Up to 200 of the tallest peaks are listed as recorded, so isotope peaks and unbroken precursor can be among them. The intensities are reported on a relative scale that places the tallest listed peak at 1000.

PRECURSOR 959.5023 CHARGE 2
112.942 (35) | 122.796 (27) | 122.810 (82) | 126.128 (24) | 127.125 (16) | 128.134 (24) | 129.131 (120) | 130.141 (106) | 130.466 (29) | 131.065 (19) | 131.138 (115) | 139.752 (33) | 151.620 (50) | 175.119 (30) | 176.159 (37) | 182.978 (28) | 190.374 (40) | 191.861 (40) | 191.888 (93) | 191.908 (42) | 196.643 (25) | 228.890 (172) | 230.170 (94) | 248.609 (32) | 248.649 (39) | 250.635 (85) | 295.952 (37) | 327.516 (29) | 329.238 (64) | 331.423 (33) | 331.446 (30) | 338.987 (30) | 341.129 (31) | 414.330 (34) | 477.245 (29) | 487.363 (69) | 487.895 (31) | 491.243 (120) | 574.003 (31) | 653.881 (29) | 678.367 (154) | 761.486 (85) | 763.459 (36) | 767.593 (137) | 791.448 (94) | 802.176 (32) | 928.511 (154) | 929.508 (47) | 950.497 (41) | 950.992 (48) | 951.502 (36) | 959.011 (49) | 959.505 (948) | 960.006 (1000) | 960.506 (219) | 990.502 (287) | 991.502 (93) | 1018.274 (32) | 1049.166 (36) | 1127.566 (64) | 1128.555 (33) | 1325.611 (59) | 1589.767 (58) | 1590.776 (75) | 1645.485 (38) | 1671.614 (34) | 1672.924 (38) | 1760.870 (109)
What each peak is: y1 +R = 175.119; y10 = 990.502; y11 +H = 1127.566; y15 = 1589.767; b1 +(tmt)-V = 329.238; b4 +GYE = 678.367; b5 +I = 791.448; b6 +H = 928.511; a5 = 763.459; p-H2O^2+ = 950.497; p^2+ = 959.505; internal EIHP = 477.245; tag ion = 230.170; reporter = 126.128; reporter = 127.125; reporter = 128.134; reporter = 129.131; reporter = 130.141; reporter = 131.138; b6 isotope = 929.508; p-H2O^2+ isotope = 950.992; p-H2O^2+ 2nd isotope = 951.502; p^2+ isotope = 960.006; p^2+ 2nd isotope = 960.506; y10 isotope = 991.502; y15 isotope = 1590.776
Peptide matches:
* (tmt)-VGYEIHPGPYGVGTSR, 90%
Formula: C84[13C]4H133N22[15N]O25
Error: -2.5 ppm
Explained intensity: 66%
Backbone bonds with an ion: 5 of 15
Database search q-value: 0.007
Measured neutral mass: 1916.990 Da
Order not fixed by the main ion series: G2-E4, P7-S15

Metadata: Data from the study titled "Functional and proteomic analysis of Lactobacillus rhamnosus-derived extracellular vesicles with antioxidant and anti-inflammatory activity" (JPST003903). The sample under study is from Lacticaseibacillus rhamnosus. Recorded for this sample: strain: BS-Pro-8 (KCTC 15876BP); material: bacterial vesicles (extracellular vesicles and cell-derived vesicles, pooled); method: TMT 6-plex, nano-LC C18, Orbitrap Exploris 480; tmt channels: extracellular vesicles and cell-derived vesicles. Protein cleavage by trypsin. Peptides were fragmented with HCD.